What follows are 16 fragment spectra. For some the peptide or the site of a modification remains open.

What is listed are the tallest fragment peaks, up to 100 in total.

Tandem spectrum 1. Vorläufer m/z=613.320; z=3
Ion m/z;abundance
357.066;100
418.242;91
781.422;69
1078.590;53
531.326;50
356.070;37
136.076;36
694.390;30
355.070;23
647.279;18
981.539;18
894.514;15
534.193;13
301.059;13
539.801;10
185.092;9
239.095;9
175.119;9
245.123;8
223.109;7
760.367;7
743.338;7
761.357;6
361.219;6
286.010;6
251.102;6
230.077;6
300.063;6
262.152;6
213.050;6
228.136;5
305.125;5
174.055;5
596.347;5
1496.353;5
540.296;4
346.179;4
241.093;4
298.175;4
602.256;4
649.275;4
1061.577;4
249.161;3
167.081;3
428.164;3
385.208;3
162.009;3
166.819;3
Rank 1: DNW[Trp->Kynurenin]NILPSLSYIGVSR - high, 90%
Formula: C82H128N22O26 | Monoisotopic mass: 1836.9370 Da | Neutral mass: 1836.938 Da | Order not fixed by the main ion series: D1-N2, W3-N4
Assignments:
418.24  y4
781.42  y7
1078.59  y10
531.33  y5
136.08  Imm-Y
694.39  y6
647.28  b5
981.54  y9
894.51  y8
534.19  b4
539.80  y10^2
185.09  internal PS
175.12  y1
245.12  y2-17
223.11  internal SY-28
760.37  b6
743.34  b6-17
361.22  y3
251.10  internal SY
230.08  b2
262.15  y2
213.05  b2-17
228.14  internal NI
305.13  internal NW[Trp->Kynurenin]
596.35  y11^2
298.18  internal LPS
167.08  internal PS-18
385.21  internal PSLS

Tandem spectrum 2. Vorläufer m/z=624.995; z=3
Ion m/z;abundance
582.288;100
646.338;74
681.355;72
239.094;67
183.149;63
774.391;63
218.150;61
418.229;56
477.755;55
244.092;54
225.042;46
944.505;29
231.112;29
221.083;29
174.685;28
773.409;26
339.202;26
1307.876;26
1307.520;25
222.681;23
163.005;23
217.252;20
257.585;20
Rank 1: PIQDQVFTAVQDIAEAK - very high, 99%
Formula: C83H133N21O28 | Monoisotopic mass: 1871.9629 Da | Neutral mass: 1871.963 Da | Order not fixed by the main ion series: P1-Q3, D4-Q5, F7-T8, A9-V10, D12-I13, A14-E15, A16-K17
Assignments:
582.29  b5
646.34  y6
681.36  b6
183.15  a2
774.39  y7
218.15  y2
418.23  y4
244.09  internal QD
944.51  y9
339.20  b3

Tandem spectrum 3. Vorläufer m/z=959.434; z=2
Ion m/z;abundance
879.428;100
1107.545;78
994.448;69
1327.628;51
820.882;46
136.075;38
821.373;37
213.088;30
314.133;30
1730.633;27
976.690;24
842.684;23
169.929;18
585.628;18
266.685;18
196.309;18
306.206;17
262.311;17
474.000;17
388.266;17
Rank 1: YNPDTGYLN[Deamidated]GEQYNIR - high, 90%
Formula: C84H120N22O30 | Monoisotopic mass: 1916.8541 Da | Neutral mass: 1916.853 Da | Order not fixed by the main ion series: Y1-N2, P3-T5, G6-Y7, G10-R16
Assignments:
879.43  y7
1107.55  y9
994.45  y8
1327.63  y11
820.88  y14^2
136.08  Imm-Y
213.09  internal PD
314.13  internal PDT

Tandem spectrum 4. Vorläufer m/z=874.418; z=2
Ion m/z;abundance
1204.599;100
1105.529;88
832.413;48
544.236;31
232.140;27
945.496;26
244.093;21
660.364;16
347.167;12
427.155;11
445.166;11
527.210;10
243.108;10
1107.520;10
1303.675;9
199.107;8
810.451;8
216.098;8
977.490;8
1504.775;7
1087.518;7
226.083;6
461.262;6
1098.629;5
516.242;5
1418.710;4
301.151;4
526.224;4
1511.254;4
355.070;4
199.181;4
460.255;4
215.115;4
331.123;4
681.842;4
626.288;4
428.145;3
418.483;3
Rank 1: NESNVVC[Carbamidomethyl]LGN[Deamidated]SIIDGR - very high, 98%
Formula: C70H118N22O28S | Monoisotopic mass: 1746.8207 Da | Neutral mass: 1746.821 Da | Order not fixed by the main ion series: N1-E2, G9-N10, S11-I12, G15-R16
Assignments:
1204.60  y11
1105.53  y10
832.41  y8
544.24  b5
232.14  y2
945.50  y9
244.09  b2
660.36  y6
347.17  y3
427.16  b4-18
445.17  b4
527.21  b5-17
1303.68  y12
216.10  a2
1087.52  y10-18
226.08  b2-18
516.24  a5
301.15  internal SNV
526.22  b5-18
460.26  y4
215.12  y2-17
331.12  b3
428.15  b4-17

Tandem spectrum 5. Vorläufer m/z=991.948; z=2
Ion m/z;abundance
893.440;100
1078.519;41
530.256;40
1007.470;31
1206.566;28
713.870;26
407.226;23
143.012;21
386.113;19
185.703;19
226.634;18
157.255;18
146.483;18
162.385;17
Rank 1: SGC[Carbamidomethyl]STGNLQANPSGGTSPYK - high, 90%
Formula: C80H127N25O32S | Monoisotopic mass: 1981.8800 Da | Neutral mass: 1981.881 Da | Order not fixed by the main ion series: S1-L8, P12-S17, P18-K20
Assignments:
893.44  y9
1078.52  y11
1007.47  y10
1206.57  y12
407.23  y3

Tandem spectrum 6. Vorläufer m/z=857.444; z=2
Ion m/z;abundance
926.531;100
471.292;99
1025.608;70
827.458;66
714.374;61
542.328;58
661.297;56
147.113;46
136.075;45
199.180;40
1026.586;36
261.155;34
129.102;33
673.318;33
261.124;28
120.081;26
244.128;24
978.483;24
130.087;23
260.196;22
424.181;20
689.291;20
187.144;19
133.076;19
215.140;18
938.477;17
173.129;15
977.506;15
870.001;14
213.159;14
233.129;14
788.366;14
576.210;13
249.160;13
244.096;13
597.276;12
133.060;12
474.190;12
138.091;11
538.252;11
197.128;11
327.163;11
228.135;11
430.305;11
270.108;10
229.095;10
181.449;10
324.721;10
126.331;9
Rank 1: AGDW[Dioxidation]GGIVVLGDAPINK - high, 85%
Formula: C76H120N20O25 | Monoisotopic mass: 1712.8733 Da | Neutral mass: 1712.873 Da | Order not fixed by the main ion series: A1-D3, W4-G6, G11-D12, P14-I15
Assignments:
926.53  y9
471.29  y4
1025.61  y10
827.46  y8
714.37  y7
542.33  y5
661.30  a7
147.11  y1
261.16  y2
129.10  y1-18
244.13  y2-17
130.09  y1-17
689.29  b7
213.16  internal IV
788.37  b8
576.21  b6
244.10  b3
228.14  internal IN

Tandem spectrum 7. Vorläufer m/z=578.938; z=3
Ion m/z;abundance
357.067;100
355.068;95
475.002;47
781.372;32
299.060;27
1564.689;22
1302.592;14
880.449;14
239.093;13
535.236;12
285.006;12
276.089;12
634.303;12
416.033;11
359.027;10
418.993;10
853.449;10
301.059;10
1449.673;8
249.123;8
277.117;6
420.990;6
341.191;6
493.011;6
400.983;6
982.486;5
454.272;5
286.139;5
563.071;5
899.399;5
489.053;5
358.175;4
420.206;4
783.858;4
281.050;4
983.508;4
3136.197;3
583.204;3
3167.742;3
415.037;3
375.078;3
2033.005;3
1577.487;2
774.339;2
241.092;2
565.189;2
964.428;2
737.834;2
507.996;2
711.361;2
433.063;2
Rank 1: not identified
Neutral mass: 1733.792 Da

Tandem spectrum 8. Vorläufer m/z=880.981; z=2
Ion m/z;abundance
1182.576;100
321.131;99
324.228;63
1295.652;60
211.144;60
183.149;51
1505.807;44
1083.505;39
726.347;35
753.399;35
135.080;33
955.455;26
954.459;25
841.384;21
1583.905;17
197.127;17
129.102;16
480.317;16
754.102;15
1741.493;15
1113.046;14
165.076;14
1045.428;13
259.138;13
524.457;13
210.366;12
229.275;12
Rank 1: GVVPILVELDGDVNGHK - high, 90%
Formula: C78H129N21O25 | Monoisotopic mass: 1759.9468 Da | Neutral mass: 1759.947 Da | Order not fixed by the main ion series: G1-V3, P4-I5, G11-K17
Assignments:
1182.58  y11
324.23  internal PIL
1295.65  y12
211.14  internal PI
183.15  internal PI-28
1505.81  y14
1083.51  y10
726.35  y7
753.40  y14^2
955.46  y9 isotope
954.46  y9
841.38  y8
197.13  internal VP
129.10  a2

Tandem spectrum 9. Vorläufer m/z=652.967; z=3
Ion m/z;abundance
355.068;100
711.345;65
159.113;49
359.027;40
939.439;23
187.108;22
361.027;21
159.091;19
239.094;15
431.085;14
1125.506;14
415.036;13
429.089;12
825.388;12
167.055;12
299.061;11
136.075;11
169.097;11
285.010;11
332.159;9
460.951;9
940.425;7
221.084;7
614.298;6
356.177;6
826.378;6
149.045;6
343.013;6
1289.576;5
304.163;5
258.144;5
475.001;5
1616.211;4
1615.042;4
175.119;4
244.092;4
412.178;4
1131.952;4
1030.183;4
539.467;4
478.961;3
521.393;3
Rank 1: SVAN[Deamidated]GAPAYWNNPYFER - low, 40%
Neutral mass: 1955.879 Da
Assignments:
711.35  y5
159.11  a2
939.44  y7
187.11  b2
159.09  Imm-W
1125.51  y8
825.39  y6
136.08  Imm-Y
169.10  b2-18
332.16  internal PAY
614.30  y4
356.18  y5^2
304.16  y2
258.14  b3
175.12  y1
244.09  internal AN[Deamidated]G
412.18  b5-18

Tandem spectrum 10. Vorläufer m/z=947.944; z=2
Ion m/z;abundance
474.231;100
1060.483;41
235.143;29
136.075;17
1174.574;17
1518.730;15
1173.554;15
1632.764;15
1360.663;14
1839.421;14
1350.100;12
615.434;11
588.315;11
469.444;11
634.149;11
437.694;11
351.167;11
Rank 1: YVNGTWLDQ[Deamidated]TEIPSDR - moderate, 70%
Neutral mass: 1893.873 Da
Assignments:
474.23  y4
1060.48  b9-18
235.14  a2
136.08  Imm-Y
1174.57  y10
1518.73  b13
1632.76  y14
1360.66  y11

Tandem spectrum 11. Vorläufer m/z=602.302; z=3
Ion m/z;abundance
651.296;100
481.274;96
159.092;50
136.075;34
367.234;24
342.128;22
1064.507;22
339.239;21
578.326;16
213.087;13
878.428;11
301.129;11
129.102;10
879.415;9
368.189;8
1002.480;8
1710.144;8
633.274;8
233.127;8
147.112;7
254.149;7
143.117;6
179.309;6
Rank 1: [Delta:H(2)C(2)]-LGGLNPYWNIPDEYK - high, 90%
Monoisotopic mass: 1803.8832 Da | Neutral mass: 1803.884 Da | Order not fixed by the main ion series: L1-G3, N9-I10, P11-Y14
Assignments:
651.30  y5
481.27  b5
159.09  Imm-W
136.08  Imm-Y
367.23  b4
342.13  internal PDE
1064.51  y8
339.24  a4
578.33  b6
213.09  internal PD
878.43  y7
301.13  internal WN
129.10  y1-18
147.11  y1
254.15  b3

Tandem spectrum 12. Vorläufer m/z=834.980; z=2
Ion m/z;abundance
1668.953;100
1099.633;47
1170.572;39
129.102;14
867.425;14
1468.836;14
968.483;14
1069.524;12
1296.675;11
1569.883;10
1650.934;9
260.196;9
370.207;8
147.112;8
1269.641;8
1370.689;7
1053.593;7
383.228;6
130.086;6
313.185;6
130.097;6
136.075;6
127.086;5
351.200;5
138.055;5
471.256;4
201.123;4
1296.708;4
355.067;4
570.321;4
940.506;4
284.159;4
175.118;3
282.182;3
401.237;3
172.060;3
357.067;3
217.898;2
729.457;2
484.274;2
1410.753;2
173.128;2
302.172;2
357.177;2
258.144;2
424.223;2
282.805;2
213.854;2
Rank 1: VTGPSKPSSVIQN[Deamidated]IIK - high, 85% or VTGPSKPSSVIQ[Deamidated]NIIK - very low, 15%
Formula: C74H129N19O24 | Monoisotopic mass: 1667.9458 Da | Neutral mass: 1667.945 Da | Order not fixed by the main ion series: P4-K6, P7-V10, Q12-N13
Assignments, assuming the first:
1668.95  precursor
1099.63  y10
129.10  y1-18
1468.84  y14
1296.68  b13
1569.88  y15
260.20  y2
370.21  internal GPSK
147.11  y1
1053.59  b11
130.09  y1-17
313.19  internal PSK
201.12  b2
570.32  b6
940.51  b10
729.46  y6
484.27  internal PSSVI
173.13  a2
357.18  internal IQN[Deamidated]
258.14  b3
424.22  b5-18

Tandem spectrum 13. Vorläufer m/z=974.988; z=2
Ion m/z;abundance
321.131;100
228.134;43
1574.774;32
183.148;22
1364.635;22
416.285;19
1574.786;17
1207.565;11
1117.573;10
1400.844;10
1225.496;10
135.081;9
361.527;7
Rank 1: LNFPISC[Carbamidomethyl]SQIEEN[Deamidated]GIVK - high, 90%
Formula: C85H137N21O29S | Monoisotopic mass: 1947.9612 Da | Neutral mass: 1947.961 Da | Order not fixed by the main ion series: L1-N2, P4-I5, S6-C7, S8-N13, G14-K17
Assignments:
228.13  b2
1574.77  y14
1364.64  y12
416.29  y4
1117.57  y10

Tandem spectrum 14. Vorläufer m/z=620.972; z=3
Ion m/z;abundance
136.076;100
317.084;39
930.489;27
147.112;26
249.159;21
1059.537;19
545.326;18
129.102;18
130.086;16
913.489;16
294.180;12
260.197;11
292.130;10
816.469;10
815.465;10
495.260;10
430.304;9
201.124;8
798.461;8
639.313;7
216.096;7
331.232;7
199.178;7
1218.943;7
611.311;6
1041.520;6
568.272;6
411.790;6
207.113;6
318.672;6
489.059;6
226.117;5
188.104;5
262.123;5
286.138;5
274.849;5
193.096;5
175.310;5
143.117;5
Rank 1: YLGYAAYEN[Deamidated]GNVDVAIK - high, 90%
Formula: C85H125N19O28 | Monoisotopic mass: 1859.8941 Da | Neutral mass: 1859.894 Da | Order not fixed by the main ion series: Y1-A5, G10-V12
Assignments:
136.08  Imm-Y
930.49  y9
147.11  y1
249.16  a2
1059.54  y10
545.33  y5
129.10  y1-18
130.09  y1-17
260.20  y2
292.13  internal GYA
816.47  y8 isotope
815.47  y8
430.30  y4
639.31  b6
331.23  y3
1041.52  y10-18
568.27  b5
286.14  internal DVA

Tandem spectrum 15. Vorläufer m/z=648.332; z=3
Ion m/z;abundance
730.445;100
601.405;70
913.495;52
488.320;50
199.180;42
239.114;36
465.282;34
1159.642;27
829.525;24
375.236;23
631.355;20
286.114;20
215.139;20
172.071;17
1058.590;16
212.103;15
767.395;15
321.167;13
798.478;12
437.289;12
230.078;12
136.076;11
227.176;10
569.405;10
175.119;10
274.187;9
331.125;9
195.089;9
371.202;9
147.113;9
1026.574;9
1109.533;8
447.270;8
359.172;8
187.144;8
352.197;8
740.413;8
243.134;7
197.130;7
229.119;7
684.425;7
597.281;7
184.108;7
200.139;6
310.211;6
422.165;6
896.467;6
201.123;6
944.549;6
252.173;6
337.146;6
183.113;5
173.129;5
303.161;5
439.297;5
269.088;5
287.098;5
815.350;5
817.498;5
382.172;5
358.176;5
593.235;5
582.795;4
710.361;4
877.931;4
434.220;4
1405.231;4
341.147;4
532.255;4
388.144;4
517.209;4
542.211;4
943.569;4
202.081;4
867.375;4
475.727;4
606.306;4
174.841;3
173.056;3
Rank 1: GNNLGGDGVTNN[Deamidated]VEILTVR - low, 55% or GNNLGGDGVTN[Deamidated]NVEILTVR - low, 40%
Neutral mass: 1941.974 Da
Assignments, assuming the first:
730.45  y6
601.41  y5
488.32  y4
1159.64  y10
829.53  y7
375.24  y3
286.11  b3
172.07  b2
1058.59  y9
230.08  internal GGD
175.12  y1
274.19  y2
331.13  internal TNN[Deamidated]
944.55  y8
269.09  b3-17
287.10  internal GGDG
382.17  b4-17

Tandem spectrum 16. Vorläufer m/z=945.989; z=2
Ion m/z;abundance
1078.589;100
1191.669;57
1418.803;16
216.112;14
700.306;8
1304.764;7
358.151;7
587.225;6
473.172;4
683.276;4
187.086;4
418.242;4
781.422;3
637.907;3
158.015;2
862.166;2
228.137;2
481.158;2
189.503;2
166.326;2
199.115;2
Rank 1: D[Carbamidomethyl]NWNILPSLSYIGVSR - very low, 20% or [Carbamidomethyl]-DNWNILPSLSYIGVSR - very low, 15%
Neutral mass: 1889.963 Da
Assignments, assuming the first:
1078.59  y10
1191.67  y11
1418.80  y13
700.31  b5
1304.76  y12
587.23  b4
473.17  b3
683.28  b5-17
418.24  y4
781.42  y7

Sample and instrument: Organism(s): Flavobacterium johnsoniae. The study asks which PorP/SprF-like shuttle proteins recognize Type B C-terminal domains (CTDs) of type IX secretion substrates in Flavobacterium johnsoniae. Strains producing sfGFP fused to various CTDs, or periplasmic sfGFP as a control, were cross-linked and anti-GFP pull-downs were analysed by label-free quantitative proteomics, with three biological replicates each injected three times. Cells cross-linked with DSSO, lysed in DDM, anti-GFP agarose pull-down, short SDS-PAGE stacking, in-gel trypsin digest; nanoLC C18 50 cm, Q Exactive Plus, data-dependent top-10 HCD, label-free quantification. The proteins were cleaved with trypsin. Run on Q Exactive Plus. The software merged each recognised isotope cluster into one peak at charge 1.